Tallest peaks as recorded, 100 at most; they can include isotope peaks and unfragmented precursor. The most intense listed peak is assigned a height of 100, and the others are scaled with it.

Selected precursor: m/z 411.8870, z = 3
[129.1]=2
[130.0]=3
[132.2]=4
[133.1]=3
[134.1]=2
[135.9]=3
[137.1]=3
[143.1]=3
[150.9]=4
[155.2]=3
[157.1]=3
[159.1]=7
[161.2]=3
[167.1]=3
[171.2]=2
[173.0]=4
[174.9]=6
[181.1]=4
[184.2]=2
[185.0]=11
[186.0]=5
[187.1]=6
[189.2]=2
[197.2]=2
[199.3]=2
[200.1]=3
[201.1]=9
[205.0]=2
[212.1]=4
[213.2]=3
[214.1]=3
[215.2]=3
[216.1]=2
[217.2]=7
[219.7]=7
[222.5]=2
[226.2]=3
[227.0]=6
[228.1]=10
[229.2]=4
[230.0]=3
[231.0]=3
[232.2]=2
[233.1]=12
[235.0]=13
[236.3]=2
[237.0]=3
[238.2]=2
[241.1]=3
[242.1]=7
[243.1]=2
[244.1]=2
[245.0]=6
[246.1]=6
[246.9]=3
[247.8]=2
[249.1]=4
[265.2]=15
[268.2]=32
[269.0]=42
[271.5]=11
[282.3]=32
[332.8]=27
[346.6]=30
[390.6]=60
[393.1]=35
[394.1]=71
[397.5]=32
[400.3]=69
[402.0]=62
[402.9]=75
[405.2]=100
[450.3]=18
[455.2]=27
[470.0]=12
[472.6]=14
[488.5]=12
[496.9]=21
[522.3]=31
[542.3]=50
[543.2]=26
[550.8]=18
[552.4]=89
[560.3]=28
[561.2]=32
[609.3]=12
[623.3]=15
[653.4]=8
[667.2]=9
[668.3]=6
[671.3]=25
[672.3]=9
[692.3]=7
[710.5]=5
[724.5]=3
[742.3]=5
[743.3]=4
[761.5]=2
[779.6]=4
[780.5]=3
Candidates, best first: {"LQHLAESWGGK(+8.01)": 0.99}
Modifications: a heavy SILAC label on K11; Error: -0.1 ppm; Share of listed intensity explained: 27%; Cleavages seen: 9 of 10; Protein: E3 ubiquitin-protein ligase HUWE1 (HUWE1, Q7Z6Z7); Protein positions: 163-173; Taxon: Homo sapiens
Fragment matches: 155.2 [y1], 159.1 [immonium W], 212.1 [y2], 228.1 [y4^2], 242.1 [b2], 269.0 [y3], 271.5 [y5^2], 282.3 [b5^2], 346.6 [b6^2], 390.6 [b7^2], 455.2 [y4], 496.9 [y9^2], 542.3 [y5], 561.2 [y10^2], 671.3 [y6], 672.3 [y6 iso1], 692.3 [b6], 742.3 [y7]

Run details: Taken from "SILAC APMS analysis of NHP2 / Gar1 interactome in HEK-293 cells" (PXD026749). Taxon: Homo sapiens. The digesting enzyme was trypsin. Data were collected on LTQ Orbitrap Elite. The fragment scans are low resolution (about ±0.5 m/z).